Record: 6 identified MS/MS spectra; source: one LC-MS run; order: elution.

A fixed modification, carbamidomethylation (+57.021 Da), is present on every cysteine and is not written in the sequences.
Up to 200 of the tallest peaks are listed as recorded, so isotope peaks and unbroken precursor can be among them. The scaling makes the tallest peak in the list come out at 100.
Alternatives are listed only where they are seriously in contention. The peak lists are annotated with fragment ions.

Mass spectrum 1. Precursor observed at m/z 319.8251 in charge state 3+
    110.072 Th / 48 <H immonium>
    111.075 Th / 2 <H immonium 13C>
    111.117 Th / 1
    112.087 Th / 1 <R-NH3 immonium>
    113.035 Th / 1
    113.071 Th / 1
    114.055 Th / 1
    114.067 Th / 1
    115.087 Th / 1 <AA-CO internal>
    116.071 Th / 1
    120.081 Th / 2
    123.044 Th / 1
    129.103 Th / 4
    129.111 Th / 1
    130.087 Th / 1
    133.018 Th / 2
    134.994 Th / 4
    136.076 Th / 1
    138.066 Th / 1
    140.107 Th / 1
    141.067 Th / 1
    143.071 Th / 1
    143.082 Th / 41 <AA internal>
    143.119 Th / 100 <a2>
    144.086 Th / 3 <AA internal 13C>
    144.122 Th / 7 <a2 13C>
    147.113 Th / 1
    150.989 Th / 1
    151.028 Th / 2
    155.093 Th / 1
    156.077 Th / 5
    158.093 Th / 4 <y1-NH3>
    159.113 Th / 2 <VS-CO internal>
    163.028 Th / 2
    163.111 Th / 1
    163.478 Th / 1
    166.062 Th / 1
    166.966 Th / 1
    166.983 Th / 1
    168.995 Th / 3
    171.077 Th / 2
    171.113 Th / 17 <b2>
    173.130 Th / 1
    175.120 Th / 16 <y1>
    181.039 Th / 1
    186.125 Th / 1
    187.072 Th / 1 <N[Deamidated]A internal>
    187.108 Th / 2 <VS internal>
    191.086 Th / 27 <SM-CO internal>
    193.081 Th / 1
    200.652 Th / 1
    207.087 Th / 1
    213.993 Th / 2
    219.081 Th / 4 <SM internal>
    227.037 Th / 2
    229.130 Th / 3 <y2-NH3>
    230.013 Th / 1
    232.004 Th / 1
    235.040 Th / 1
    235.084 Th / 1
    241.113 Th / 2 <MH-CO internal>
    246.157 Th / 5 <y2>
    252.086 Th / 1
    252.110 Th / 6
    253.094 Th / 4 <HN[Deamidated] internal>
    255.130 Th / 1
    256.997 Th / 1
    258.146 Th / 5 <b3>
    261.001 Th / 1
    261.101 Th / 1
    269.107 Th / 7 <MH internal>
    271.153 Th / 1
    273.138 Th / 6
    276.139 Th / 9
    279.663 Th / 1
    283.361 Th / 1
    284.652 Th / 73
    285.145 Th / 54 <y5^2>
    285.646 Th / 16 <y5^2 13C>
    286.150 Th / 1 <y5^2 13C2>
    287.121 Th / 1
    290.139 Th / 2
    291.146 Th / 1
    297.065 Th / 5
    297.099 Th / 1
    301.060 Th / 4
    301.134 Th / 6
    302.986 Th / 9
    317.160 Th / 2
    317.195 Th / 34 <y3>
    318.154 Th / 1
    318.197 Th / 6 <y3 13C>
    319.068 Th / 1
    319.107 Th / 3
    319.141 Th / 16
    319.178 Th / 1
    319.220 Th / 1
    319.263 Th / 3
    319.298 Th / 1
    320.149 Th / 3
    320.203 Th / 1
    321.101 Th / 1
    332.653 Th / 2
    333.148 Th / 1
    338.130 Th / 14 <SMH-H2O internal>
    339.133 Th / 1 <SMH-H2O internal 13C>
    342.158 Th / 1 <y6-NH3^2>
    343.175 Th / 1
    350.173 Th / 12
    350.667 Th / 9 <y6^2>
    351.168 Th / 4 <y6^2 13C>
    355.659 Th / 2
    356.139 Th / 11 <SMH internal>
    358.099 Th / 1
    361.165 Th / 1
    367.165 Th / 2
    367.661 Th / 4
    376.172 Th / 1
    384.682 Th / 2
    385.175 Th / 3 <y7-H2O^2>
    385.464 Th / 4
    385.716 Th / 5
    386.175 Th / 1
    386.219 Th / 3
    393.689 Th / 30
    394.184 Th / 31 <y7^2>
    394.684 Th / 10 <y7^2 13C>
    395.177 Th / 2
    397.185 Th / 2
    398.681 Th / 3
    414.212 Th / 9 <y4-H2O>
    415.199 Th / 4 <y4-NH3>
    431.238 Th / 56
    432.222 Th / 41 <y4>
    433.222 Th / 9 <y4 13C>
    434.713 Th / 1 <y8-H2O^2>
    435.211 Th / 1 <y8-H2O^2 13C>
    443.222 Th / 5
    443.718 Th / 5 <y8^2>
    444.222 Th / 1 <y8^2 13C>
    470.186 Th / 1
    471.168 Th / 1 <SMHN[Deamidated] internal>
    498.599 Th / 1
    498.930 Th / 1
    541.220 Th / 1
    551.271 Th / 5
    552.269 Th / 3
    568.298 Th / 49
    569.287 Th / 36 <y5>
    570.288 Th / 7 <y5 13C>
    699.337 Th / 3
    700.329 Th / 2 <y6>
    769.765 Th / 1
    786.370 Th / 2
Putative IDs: {"AVSMHN[Deamidated]AAR": "99%"}
Bonds covered: 8 of 8; Order not shown by the fragments: none

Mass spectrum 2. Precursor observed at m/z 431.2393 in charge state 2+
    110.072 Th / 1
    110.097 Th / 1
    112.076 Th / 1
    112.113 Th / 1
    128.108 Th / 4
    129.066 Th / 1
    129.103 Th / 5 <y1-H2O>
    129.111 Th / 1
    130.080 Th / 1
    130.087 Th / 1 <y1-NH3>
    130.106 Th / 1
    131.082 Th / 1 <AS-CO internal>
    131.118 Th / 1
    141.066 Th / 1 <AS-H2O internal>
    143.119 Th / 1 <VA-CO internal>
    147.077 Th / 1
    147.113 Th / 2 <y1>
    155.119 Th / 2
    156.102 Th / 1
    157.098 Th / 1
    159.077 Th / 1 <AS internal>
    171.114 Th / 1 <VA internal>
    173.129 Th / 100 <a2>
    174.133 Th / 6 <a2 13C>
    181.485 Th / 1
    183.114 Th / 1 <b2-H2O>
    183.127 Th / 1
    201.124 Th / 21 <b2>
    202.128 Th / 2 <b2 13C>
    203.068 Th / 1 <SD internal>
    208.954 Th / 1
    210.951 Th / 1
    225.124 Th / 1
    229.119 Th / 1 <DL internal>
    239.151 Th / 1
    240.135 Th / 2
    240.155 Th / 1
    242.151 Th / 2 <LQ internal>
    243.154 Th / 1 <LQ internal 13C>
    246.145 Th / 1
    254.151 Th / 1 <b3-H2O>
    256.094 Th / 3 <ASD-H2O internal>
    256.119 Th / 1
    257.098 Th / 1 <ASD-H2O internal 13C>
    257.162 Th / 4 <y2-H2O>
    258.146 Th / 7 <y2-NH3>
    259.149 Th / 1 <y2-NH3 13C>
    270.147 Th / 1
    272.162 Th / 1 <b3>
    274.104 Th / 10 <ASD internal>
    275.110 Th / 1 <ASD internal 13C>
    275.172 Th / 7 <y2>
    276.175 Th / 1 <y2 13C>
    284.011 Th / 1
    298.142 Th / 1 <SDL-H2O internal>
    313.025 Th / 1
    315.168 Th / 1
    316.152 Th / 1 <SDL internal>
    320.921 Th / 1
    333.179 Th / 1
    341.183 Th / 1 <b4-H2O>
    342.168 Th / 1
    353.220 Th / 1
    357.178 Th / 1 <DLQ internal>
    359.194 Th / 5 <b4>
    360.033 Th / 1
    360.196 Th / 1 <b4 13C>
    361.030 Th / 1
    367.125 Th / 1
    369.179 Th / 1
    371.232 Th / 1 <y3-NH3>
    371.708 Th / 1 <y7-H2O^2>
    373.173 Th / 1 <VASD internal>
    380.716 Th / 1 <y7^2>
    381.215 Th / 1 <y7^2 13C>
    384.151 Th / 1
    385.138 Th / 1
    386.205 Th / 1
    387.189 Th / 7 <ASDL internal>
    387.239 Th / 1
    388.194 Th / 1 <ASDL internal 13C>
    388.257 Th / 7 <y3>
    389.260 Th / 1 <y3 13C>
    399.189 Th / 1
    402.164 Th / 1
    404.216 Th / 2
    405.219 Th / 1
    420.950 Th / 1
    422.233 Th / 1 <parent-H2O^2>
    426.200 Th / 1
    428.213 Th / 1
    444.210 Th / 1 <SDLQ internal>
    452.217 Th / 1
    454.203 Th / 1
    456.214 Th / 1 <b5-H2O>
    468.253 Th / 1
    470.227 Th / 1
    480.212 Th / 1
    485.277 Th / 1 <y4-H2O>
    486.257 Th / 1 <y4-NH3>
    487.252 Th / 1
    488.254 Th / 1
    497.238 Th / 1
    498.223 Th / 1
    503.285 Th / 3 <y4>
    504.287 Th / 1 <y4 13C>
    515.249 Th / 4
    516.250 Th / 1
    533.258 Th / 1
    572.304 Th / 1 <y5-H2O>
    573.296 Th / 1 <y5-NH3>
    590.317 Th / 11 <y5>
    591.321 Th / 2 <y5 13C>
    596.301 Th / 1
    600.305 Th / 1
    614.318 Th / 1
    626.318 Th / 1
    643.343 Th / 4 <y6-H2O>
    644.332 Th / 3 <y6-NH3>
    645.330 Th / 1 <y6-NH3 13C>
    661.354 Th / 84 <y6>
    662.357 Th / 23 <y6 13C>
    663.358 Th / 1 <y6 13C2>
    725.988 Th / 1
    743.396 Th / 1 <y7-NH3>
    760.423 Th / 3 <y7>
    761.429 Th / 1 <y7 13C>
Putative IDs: {"TVASDLQK": "99%"}
Bonds covered: 7 of 7; Order not shown by the fragments: none

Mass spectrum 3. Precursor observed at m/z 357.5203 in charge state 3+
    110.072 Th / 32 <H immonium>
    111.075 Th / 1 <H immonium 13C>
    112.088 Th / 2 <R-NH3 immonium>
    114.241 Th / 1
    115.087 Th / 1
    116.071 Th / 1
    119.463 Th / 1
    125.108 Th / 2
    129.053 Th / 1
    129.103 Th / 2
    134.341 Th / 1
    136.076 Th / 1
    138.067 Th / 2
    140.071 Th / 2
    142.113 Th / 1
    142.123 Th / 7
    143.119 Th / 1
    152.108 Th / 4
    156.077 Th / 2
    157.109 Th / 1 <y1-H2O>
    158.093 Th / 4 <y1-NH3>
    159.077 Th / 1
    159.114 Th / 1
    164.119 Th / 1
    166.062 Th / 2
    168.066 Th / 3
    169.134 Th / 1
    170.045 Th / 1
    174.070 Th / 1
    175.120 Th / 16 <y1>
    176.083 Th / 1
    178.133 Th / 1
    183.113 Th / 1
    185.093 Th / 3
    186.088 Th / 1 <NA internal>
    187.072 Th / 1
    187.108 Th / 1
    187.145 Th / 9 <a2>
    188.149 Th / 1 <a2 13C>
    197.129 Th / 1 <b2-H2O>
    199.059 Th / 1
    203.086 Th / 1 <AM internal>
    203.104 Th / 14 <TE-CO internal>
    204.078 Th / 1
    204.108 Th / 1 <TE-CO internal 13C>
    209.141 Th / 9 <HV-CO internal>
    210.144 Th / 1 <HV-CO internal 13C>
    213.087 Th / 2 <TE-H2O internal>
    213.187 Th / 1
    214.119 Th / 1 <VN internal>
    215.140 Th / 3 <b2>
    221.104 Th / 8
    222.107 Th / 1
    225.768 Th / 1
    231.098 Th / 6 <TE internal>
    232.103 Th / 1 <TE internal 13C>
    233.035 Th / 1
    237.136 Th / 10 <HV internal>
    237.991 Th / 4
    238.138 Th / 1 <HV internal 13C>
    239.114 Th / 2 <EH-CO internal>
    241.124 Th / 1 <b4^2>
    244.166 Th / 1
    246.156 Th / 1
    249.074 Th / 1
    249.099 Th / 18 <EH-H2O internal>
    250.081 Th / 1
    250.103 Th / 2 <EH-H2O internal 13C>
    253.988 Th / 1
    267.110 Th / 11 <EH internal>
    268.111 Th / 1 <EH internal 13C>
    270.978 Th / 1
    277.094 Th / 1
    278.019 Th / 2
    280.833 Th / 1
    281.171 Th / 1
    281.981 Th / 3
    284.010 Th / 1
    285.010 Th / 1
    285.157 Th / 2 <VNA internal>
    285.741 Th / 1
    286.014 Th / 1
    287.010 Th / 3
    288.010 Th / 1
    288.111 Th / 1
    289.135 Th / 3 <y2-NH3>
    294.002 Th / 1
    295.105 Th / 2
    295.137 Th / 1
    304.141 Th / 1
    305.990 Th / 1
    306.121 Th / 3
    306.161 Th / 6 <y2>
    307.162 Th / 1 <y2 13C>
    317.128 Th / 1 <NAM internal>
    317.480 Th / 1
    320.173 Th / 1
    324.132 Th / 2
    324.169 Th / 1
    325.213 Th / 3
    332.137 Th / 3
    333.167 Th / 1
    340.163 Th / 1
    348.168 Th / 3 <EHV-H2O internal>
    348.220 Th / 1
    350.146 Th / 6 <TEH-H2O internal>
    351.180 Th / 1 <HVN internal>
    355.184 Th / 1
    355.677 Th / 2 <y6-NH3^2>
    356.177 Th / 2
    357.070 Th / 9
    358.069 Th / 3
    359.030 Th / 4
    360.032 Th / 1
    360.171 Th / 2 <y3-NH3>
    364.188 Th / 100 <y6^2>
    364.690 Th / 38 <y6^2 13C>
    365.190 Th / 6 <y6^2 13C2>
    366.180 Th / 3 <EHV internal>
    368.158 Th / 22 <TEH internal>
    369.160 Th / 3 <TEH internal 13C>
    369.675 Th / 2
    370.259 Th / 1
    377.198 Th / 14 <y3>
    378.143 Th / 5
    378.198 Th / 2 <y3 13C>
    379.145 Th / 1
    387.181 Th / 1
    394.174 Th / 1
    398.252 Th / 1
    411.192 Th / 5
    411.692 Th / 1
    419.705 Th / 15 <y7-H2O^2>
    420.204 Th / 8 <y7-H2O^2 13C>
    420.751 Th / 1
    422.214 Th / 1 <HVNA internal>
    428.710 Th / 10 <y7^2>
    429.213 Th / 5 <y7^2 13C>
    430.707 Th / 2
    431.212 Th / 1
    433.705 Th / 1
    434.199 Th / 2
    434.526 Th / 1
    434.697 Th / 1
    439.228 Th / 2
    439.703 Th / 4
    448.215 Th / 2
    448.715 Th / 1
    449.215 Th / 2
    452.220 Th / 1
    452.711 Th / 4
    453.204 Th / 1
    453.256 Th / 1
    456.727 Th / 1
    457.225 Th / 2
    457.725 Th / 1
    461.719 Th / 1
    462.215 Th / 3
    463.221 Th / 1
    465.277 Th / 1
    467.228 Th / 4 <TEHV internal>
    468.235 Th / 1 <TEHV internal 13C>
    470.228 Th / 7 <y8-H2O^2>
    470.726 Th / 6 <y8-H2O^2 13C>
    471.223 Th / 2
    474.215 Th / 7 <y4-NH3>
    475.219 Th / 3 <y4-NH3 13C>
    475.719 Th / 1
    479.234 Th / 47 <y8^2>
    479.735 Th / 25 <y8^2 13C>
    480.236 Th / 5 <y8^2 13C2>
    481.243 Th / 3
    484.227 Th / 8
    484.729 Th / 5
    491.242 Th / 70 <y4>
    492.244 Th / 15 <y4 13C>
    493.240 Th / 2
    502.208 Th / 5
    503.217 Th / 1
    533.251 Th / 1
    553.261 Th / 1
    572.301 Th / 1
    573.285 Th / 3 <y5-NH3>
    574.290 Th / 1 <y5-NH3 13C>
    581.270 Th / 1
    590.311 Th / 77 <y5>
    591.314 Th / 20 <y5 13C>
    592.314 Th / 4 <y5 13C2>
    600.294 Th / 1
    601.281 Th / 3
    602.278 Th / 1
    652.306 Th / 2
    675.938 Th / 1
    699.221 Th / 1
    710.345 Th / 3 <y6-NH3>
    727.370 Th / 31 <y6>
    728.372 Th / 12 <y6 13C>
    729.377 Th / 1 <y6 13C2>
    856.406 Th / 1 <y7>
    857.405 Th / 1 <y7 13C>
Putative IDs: {"LTEHVNAMR": "99%"}
Bonds covered: 8 of 8; Order not shown by the fragments: none

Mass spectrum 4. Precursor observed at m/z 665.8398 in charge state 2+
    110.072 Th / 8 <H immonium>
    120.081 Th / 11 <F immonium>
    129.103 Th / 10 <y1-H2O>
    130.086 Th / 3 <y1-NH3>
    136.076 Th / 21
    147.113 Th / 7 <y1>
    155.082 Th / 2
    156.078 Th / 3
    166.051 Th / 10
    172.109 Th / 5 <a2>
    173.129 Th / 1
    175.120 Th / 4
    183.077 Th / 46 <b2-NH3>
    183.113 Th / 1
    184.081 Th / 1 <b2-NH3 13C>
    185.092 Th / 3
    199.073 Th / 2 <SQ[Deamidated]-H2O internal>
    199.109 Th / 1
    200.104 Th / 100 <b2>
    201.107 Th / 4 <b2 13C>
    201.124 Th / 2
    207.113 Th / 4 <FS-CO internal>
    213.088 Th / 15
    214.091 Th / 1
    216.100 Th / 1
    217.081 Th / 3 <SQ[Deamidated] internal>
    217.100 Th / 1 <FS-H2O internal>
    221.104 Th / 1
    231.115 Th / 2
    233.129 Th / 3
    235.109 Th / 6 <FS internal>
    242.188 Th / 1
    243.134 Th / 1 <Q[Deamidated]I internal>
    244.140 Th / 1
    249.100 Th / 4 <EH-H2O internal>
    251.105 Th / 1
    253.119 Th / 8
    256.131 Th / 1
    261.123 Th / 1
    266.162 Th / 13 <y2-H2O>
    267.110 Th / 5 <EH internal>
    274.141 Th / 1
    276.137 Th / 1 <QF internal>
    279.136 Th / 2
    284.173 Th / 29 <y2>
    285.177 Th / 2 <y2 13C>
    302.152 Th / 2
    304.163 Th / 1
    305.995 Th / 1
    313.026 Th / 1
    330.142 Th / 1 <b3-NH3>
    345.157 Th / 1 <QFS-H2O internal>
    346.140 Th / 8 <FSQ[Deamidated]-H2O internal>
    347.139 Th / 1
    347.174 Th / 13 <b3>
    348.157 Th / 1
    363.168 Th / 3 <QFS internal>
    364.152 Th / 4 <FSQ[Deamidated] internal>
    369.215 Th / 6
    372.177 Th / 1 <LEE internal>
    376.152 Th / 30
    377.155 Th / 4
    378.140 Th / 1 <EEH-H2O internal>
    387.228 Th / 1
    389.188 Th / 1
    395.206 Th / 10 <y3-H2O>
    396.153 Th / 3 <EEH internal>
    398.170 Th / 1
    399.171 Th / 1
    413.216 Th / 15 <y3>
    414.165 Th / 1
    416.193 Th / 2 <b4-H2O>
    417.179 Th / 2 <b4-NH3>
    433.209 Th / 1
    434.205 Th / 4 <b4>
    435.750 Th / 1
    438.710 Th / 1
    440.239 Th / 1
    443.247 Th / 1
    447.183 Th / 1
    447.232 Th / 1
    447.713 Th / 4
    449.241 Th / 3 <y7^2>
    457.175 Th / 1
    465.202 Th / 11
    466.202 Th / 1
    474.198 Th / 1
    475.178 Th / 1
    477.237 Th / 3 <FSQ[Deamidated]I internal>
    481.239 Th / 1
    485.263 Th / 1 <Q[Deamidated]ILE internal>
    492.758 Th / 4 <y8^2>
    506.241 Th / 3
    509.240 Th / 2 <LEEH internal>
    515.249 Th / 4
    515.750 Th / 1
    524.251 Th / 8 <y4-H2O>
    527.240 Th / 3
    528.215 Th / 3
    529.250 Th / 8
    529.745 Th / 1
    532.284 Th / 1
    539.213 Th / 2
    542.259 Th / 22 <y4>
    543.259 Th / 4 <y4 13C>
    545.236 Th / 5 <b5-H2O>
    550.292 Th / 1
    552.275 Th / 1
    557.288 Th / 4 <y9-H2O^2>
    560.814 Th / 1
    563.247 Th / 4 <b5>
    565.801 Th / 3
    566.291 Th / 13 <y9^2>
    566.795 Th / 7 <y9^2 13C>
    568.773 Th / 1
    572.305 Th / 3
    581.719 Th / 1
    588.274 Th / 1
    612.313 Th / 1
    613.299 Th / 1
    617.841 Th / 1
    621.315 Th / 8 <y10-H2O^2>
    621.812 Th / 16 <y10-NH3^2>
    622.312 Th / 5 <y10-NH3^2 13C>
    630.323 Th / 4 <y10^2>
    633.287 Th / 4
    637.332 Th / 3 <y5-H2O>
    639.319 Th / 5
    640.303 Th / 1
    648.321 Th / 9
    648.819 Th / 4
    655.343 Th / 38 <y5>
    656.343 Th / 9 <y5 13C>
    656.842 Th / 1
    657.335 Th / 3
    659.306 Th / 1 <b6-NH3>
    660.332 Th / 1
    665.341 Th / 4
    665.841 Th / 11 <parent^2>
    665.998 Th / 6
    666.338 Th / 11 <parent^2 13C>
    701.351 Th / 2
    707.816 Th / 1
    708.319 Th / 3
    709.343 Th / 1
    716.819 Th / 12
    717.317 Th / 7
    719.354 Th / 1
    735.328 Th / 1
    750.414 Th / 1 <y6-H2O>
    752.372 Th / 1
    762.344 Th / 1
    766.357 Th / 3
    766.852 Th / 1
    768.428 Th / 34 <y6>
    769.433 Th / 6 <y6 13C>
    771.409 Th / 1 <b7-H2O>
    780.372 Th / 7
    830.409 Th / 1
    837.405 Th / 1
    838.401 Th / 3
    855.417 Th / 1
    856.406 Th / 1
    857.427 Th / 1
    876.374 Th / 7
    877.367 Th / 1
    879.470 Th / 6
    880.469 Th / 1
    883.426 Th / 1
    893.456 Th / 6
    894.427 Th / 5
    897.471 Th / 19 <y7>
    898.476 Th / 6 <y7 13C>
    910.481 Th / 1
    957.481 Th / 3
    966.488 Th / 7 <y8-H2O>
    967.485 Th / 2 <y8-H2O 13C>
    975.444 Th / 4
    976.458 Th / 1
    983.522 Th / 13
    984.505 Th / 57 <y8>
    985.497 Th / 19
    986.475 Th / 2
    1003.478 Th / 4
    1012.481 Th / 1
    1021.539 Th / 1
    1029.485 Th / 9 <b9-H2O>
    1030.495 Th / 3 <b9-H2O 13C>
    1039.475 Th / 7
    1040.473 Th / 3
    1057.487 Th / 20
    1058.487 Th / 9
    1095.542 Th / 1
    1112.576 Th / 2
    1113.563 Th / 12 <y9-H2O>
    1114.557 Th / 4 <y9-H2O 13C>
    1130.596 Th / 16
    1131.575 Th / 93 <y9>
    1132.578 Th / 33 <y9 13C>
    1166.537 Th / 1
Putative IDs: {"AQFSQ[Deamidated]ILEEHK": "99%"}
Bonds covered: 10 of 10; Order not shown by the fragments: none

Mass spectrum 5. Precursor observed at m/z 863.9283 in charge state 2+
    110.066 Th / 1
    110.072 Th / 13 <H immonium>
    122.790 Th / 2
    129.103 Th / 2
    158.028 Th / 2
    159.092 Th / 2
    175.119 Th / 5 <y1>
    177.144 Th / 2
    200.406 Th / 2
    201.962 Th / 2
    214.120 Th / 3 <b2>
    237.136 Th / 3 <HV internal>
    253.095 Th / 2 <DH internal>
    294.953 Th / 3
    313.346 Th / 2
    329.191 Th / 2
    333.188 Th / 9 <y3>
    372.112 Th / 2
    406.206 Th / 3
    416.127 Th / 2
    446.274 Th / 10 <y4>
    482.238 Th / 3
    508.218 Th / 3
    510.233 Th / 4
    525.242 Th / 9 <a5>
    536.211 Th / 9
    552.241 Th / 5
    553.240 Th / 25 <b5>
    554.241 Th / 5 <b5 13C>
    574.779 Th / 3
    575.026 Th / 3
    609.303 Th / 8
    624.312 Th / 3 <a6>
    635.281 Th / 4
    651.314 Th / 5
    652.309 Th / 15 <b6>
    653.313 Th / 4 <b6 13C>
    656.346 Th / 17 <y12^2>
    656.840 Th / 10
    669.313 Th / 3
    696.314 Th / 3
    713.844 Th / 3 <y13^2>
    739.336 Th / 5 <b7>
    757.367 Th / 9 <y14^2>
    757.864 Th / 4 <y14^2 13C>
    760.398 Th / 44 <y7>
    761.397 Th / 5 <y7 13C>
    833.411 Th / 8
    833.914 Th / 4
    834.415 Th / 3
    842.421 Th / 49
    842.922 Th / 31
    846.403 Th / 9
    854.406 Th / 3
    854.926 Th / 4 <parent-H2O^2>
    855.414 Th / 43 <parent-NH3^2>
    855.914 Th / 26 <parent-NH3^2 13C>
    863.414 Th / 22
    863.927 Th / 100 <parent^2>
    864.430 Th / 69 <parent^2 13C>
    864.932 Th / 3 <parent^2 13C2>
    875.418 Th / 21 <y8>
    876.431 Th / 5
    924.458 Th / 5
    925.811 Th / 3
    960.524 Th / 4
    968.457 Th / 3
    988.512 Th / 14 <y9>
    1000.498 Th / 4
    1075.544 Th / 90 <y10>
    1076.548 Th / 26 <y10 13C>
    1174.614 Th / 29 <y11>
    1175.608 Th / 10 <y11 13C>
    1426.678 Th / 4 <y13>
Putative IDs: {"[Carbamyl]-GLSDHVSLDGQELGTR": "99%"}
Bonds covered: 11 of 15; Order not shown by the fragments: G1-L2, G10-E12, G14-T15

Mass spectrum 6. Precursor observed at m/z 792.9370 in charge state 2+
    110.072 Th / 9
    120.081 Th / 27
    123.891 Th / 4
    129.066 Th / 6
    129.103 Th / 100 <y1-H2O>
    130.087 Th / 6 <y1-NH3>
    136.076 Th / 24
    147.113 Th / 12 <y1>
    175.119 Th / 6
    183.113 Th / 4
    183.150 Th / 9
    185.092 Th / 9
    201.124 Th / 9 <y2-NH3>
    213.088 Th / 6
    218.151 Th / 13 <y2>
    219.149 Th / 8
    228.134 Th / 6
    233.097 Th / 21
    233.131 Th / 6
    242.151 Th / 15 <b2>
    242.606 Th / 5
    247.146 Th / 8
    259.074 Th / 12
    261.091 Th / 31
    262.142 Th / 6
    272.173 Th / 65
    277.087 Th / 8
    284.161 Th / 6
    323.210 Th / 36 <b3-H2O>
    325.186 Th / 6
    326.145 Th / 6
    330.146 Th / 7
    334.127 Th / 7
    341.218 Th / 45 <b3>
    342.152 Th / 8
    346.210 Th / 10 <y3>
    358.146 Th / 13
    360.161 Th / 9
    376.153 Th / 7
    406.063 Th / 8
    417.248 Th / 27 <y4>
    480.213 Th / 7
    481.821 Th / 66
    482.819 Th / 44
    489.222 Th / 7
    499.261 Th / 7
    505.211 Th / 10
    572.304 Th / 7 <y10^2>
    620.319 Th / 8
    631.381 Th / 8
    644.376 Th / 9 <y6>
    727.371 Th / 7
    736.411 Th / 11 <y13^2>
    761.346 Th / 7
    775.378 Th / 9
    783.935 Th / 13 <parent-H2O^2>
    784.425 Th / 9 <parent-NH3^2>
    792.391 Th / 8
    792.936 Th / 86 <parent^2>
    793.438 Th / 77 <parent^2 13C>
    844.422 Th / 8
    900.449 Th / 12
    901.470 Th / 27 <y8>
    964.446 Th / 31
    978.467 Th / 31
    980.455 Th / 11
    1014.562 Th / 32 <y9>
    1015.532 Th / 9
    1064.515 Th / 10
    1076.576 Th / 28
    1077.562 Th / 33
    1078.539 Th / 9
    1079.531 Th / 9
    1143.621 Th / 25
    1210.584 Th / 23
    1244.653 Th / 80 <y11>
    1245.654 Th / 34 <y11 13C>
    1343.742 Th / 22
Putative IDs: {"[Acetyl]-AKVTELEQQVAQAK": "99%"}
Bonds covered: 11 of 13; Order not shown by the fragments: E7-Q8, Q9-V10

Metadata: The specimen is from Homo sapiens. Proteins were digested with trypsin. The fragmentation method was HCD.